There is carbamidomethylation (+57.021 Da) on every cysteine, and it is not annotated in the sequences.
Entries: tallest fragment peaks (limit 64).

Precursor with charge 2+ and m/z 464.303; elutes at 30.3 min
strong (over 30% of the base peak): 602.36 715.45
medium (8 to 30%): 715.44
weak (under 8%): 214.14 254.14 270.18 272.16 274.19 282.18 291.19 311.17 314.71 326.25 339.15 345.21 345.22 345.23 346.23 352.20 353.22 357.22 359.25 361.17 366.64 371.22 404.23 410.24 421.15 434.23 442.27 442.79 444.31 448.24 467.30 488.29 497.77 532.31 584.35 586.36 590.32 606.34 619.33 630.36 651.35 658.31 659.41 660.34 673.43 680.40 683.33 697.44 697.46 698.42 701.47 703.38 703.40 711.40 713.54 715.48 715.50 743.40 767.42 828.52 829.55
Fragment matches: 214.14 -> y4-NH3 2+ | 272.16 -> LGT internal | 274.19 -> y2 | 326.25 -> b3 | 345.22 -> y3 | 584.35 -> y6-H2O | 602.36 -> y6 | 697.44 -> y7-H2O | 698.42 -> y7-NH3 | 715.45 -> y7 | 828.52 -> y8
Suggested sequence: VILGTVAVR [firm]
Chemical formula: C42H78N12O11; Share of listed intensity explained: 54%; Bond coverage: 5 of 8; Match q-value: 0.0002; Protein: 1-(5-phosphoribosyl)-5-[(5-phosphoribosylamino)methylideneamino] imidazole-4-carboxamide isomerase (hisA, Q57AH4); Residues: 100-108

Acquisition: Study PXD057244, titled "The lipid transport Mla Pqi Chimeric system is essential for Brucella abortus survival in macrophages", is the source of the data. Organism of origin: Brucella abortus. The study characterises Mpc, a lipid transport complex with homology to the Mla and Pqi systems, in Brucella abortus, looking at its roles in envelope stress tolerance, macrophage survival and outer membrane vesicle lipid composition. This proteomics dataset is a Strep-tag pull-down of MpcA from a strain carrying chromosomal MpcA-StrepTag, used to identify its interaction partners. Sample conditions: material: cell lysate; extract: Strep-tag affinity pull-down of MpcA (MagStrep XT beads). Digestion was done with trypsin. MS/MS acquired on timsTOF Pro.